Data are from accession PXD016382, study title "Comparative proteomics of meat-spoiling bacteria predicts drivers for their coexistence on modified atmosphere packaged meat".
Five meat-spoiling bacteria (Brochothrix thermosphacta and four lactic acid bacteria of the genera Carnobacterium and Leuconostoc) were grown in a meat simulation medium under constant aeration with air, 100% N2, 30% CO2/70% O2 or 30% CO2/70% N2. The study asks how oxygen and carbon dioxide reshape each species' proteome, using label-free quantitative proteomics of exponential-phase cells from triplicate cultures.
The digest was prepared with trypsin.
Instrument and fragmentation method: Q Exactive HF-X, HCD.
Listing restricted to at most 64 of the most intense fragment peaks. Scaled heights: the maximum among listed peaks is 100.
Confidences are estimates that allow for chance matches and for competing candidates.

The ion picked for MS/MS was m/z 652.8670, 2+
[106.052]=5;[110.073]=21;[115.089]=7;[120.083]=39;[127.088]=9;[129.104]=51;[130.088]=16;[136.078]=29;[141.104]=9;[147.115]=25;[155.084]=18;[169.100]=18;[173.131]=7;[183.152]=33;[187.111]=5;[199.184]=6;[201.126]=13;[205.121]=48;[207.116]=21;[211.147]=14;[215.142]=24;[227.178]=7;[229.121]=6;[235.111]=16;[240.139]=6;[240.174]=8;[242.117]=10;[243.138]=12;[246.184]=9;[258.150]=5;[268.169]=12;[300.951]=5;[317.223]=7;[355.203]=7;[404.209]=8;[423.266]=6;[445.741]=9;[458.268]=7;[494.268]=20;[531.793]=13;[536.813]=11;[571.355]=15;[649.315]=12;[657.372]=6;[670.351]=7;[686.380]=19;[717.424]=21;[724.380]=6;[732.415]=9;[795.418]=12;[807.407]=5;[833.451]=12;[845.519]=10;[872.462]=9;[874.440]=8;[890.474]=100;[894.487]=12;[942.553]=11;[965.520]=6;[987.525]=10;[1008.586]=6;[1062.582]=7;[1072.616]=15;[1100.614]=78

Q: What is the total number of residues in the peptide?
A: Peptide length = 12 residues.

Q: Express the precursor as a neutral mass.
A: The neutral mass is 1303.719 Da, from (m/z − 1.00728) × 2.

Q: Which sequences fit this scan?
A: KTDLLDFGPIVS (99%)

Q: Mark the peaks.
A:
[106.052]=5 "y1";[110.073]=21 "?";[115.089]=7 "?";[120.083]=39 "immonium F";[127.088]=9 "?";[129.104]=51 "?";[130.088]=16 "?";[136.078]=29 "?";[141.104]=9 "?";[147.115]=25 "?";[155.084]=18 "?";[169.100]=18 "?";[173.131]=7 "?";[183.152]=33 "?";[187.111]=5 "y2-H2O";[199.184]=6 "?";[201.126]=13 "?";[205.121]=48 "y2";[207.116]=21 "?";[211.147]=14 "?";[215.142]=24 "?";[227.178]=7 "?";[229.121]=6 "?";[235.111]=16 "?";[240.139]=6 "?";[240.174]=8 "?";[242.117]=10 "?";[243.138]=12 "?";[246.184]=9 "?";[258.150]=5 "?";[268.169]=12 "GPI internal";[300.951]=5 "?";[317.223]=7 "?";[355.203]=7 "?";[404.209]=8 "?";[423.266]=6 "?";[445.741]=9 "b8²⁺";[458.268]=7 "b4";[494.268]=20 "b9²⁺";[531.793]=13 "?";[536.813]=11 "?";[571.355]=15 "b5";[649.315]=12 "?";[657.372]=6 "?";[670.351]=7 "?";[686.380]=19 "b6";[717.424]=21 "?";[724.380]=6 "?";[732.415]=9 "?";[795.418]=12 "?";[807.407]=5 "?";[833.451]=12 "b7";[845.519]=10 "?";[872.462]=9 "b8-H2O";[874.440]=8 "?";[890.474]=100 "b8";[894.487]=12 "?";[942.553]=11 "?";[965.520]=6 "?";[987.525]=10 "b9";[1008.586]=6 "?";[1062.582]=7 "?";[1072.616]=15 "a10";[1100.614]=78 "b10"

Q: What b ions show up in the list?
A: b4, b5, b6, b7, b8, b9 and b10.

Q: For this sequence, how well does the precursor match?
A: The error is +13.1 ppm, given a calculated m/z of 652.8585.

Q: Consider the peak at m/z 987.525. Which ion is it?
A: The identity of the m/z 987.525 peak is b9: the first 9 residues (KTDLLDFGP), charge 1+.

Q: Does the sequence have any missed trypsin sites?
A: 1 missed: after K1.